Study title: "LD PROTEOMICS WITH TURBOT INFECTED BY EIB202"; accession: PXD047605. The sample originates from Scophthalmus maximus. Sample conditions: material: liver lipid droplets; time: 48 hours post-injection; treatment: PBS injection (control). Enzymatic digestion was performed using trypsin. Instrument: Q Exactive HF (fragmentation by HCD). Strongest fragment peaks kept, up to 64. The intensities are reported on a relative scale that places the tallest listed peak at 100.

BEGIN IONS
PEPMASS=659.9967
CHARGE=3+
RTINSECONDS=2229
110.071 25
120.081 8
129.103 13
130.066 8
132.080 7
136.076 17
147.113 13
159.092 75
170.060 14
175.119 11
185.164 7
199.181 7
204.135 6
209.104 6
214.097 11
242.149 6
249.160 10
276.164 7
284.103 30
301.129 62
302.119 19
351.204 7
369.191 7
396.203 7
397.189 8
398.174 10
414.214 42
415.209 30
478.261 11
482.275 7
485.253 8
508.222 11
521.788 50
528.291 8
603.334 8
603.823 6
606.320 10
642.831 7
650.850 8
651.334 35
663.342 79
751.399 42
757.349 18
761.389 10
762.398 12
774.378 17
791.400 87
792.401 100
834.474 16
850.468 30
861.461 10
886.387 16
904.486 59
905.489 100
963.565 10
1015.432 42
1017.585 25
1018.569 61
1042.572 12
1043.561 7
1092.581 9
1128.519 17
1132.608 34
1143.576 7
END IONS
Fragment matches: {"y1-H2O+": 129.103, "y2-NH3++": 130.066, "imm. Y": 136.076, "y1+": 147.113, "y8++": 482.275, "b9++": 508.222, "y6+": 751.399, "b7+": 757.349, "y7+": 850.468, "b8+": 886.387, "b9+": 1015.432, "b10+": 1128.519}
Top hit: LRGEDGEEELVVNYVEK (prob. 90%)
PTMs: none
Molecular formula: C85H136N22O32
Monoisotopic mass: 1976.9691 Da
Error: -0.4 ppm
Share of listed intensity explained: 16%
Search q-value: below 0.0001
Measured neutral mass: 1976.968 Da
Another precursor seems to contribute: WNLLQGQTTTR (2+), giving y1+ 175.119, b2+ 301.129, b3+ 414.214, y4+ 478.261, y5+ 606.320, y6+ 663.342, y7+ 791.400, y8+ 904.486, b10+ 1143.576